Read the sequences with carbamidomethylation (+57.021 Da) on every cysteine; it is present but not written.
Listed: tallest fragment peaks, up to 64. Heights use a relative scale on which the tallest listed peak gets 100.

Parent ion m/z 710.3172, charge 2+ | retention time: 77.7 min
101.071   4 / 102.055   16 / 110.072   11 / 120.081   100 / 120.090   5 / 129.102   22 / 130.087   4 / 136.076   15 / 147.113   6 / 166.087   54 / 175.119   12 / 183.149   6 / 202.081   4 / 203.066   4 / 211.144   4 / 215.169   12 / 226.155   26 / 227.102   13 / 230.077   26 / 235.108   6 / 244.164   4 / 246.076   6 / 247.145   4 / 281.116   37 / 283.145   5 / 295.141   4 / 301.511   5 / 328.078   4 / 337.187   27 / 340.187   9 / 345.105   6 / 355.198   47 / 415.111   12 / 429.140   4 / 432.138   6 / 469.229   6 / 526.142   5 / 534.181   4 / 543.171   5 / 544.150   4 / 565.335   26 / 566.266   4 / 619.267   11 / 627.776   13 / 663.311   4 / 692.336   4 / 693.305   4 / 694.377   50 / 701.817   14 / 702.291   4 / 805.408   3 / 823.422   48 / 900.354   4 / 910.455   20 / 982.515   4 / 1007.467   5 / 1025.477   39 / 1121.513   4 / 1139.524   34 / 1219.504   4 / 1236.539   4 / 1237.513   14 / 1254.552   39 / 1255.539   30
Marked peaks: 166.087: y1 +F | 281.116: y2 +D | 226.155: b2 +KP | 355.198: b3 +E | 565.335: b5 +PL | 694.377: b6 +E | 823.422: b7 +E | 910.455: b8 +S | 1025.477: b9 +D | 1139.524: b10 +N | 1254.552: b11 +D | 627.776: b11²⁺ | 337.187: b3-H2O | 805.408: b7-H2O | 1007.467: b9-H2O | 1121.513: b10-H2O | 1236.539: b11-H2O | 1237.513: b11-NH3 | 619.267: b11-NH3²⁺ | 183.149: int PL-CO | 202.081: int DN-CO | 203.066: int SD | 211.144: int PL | 227.102: int PE | 230.077: int DN | 340.187: int EPL | 345.105: int DND | 432.138: int SDND | 469.229: int EPLE | 102.055: imm. E | 120.081: imm. F
Proposed peptide: KPEPLEESDNDF, secure, 99%
PTMs: none; Elemental formula: C61H90N14O25; Calculated mass: 1418.6202 Da; Matched intensity: 75%; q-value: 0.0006; Protein match: Clusterin associated protein 1 (CLUAP1, A0A8V0YZ14); Protein positions: 421-432; Order taken from the database: K1-P2, P4-L5

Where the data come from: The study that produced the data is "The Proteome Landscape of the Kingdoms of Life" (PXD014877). Experimental condition: organism: Gallus gallus; fraction: high-pH fraction 7. Protease used: trypsin. Acquired on Q Exactive with HCD.